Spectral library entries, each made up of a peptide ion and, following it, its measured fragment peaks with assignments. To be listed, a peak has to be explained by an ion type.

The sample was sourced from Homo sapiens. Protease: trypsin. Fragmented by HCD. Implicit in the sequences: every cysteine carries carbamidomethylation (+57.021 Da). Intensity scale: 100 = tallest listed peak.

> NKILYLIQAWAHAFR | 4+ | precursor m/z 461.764
136.076, Intensität 49 imm Y | 159.092, Intensität 21 imm W | 172.108, Intensität 11 QA-CO internal
175.119, Intensität 10 y1 | 200.103, Intensität 12 QA internal | 242.149, Intensität 16 IQ internal
243.145, Intensität 12 b2 | 265.645, Intensität 16 y4++ | 301.163, Intensität 13 y5++
356.229, Intensität 14 b3 | 393.224, Intensität 23 y3 | 429.722, Intensität 32 y7++
469.313, Intensität 28 b4 | 485.240, Intensität 100 y8-NH3++ | 493.751, Intensität 26 y8++
530.283, Intensität 38 y4 | 550.293, Intensität 23 y9++ | 601.320, Intensität 49 y5
632.376, Intensität 63 b5 | 745.459, Intensität 54 b6 | 787.398, Intensität 39 y6
858.432, Intensität 35 y7
Probability correct: 99%

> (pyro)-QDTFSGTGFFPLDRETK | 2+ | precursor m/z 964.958
120.081, Intensität 69 imm F | 129.102, Intensität 14 y1-H2O | 147.113, Intensität 9 y1
328.113, Intensität 17 b3 | 447.188, Intensität 24 a4 | 457.174, Intensität 14 b4-H2O
475.181, Intensität 22 b4 | 533.304, Intensität 28 y4 | 544.204, Intensität 11 b5-H2O
562.216, Intensität 14 b5 | 601.227, Intensität 10 b6-H2O | 648.331, Intensität 11 y5
702.273, Intensität 13 b7-H2O | 720.283, Intensität 6 b7 | 759.293, Intensität 24 b8-H2O
761.421, Intensität 6 y6 | 777.307, Intensität 7 b8 | 840.458, Intensität 7 y7-H2O
841.441, Intensität 8 y7-NH3 | 858.468, Intensität 100 y7 | 1005.537, Intensität 50 y8
1152.602, Intensität 23 y9 | 1209.627, Intensität 62 y10 | 1310.671, Intensität 16 y11
1349.683, Intensität 7 y12-H2O | 1367.697, Intensität 37 y12 | 1454.727, Intensität 32 y13
Probability correct: 99%

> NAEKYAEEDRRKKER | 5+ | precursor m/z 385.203
102.055, Intensität 42 imm E | 136.076, Intensität 95 imm Y | 158.092, Intensität 13 a2
175.118, Intensität 13 y1 | 291.523, Intensität 80 y6+++ | 297.117, Intensität 9 b3-H2O
329.864, Intensität 12 y7+++ | 330.160, Intensität 9 b6-H2O++ | 372.875, Intensität 12 y8+++
415.893, Intensität 44 y9+++ | 439.572, Intensität 100 y10+++ | 493.927, Intensität 98 y11+++
Probability correct: 98%

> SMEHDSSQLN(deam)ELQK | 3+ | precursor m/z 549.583
110.072, Intensität 4 imm H | 129.102, Intensität 27 y1-H2O | 147.113, Intensität 7 y1
191.085, Intensität 9 a2 | 219.080, Intensität 4 b2 | 245.076, Intensität 9 N(deam)E internal
257.161, Intensität 7 y2-H2O | 258.144, Intensität 11 y2-NH3 | 275.170, Intensität 5 y2
382.137, Intensität 6 EHD internal | 388.255, Intensität 18 y3 | 517.297, Intensität 23 y4
600.208, Intensität 9 b5 | 615.293, Intensität 5 y5-NH3 | 632.323, Intensität 100 y5
745.407, Intensität 50 y6 | 756.261, Intensität 10 b7-H2O | 774.270, Intensität 9 b7
856.436, Intensität 6 y7-NH3 | 884.321, Intensität 17 b8-H2O | 902.329, Intensität 24 b8
Probability correct: 99%